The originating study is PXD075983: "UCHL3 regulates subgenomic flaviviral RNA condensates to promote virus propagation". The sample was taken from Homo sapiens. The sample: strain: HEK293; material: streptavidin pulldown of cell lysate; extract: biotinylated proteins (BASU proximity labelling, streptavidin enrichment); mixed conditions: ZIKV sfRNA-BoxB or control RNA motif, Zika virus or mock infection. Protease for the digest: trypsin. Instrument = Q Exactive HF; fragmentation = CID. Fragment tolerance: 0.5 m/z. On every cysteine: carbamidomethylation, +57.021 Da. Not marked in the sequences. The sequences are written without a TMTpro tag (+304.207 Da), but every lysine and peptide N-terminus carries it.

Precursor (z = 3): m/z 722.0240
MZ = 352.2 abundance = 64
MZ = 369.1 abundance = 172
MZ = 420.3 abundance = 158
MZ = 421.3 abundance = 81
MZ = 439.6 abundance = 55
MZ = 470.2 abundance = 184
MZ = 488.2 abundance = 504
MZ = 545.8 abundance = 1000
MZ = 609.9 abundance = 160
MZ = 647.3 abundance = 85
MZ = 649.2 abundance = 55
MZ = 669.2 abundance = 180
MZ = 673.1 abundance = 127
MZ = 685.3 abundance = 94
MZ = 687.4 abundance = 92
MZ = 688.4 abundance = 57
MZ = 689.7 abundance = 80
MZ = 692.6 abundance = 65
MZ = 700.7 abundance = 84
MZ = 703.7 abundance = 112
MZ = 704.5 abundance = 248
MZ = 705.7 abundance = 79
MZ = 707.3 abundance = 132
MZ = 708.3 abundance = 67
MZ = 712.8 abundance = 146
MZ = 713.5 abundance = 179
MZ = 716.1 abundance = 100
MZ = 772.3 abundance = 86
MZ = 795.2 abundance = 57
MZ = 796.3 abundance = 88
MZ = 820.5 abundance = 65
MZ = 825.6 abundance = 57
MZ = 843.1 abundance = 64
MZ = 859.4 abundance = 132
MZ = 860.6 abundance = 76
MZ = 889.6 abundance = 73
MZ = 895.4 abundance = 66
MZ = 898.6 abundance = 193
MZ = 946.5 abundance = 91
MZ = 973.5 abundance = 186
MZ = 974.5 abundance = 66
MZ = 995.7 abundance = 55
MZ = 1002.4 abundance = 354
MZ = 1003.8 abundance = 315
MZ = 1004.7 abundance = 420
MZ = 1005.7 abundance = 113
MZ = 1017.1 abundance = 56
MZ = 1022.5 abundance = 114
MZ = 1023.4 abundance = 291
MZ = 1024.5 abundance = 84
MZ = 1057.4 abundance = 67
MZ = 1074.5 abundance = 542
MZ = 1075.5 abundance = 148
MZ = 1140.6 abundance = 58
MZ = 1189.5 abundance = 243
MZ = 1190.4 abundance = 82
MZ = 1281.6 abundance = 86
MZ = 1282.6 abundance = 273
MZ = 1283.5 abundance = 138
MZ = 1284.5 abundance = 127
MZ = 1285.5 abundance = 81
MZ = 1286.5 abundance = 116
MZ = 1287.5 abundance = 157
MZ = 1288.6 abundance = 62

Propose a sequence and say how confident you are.
RAPSSGDDQSSSSTQPPR - 99%

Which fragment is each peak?
y3 (369.1), y6 (685.3), y7 (772.3), y8 (859.4), y9 (946.5), y10 (1074.5), y11 (1189.5), b7^2 (488.2), b8^2 (545.8), b9^2 (609.9), b15^2 (898.6), b17^2 (995.7), y3-NH3 (352.2), y10-NH3 (1057.4), b14-H2O^2 (825.6), b15-H2O^2 (889.6), y10 isotope (1075.5), y11 isotope (1190.4)

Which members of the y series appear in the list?
y3, y6, y7, y8, y9, y10 and y11.

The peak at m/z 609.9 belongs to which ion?
The ion observed at m/z 609.9 is b9^2. It represents the first 9 residues (RAPSSGDDQ), charge 2+.

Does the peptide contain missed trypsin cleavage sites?
The sequence shows 1: after R1.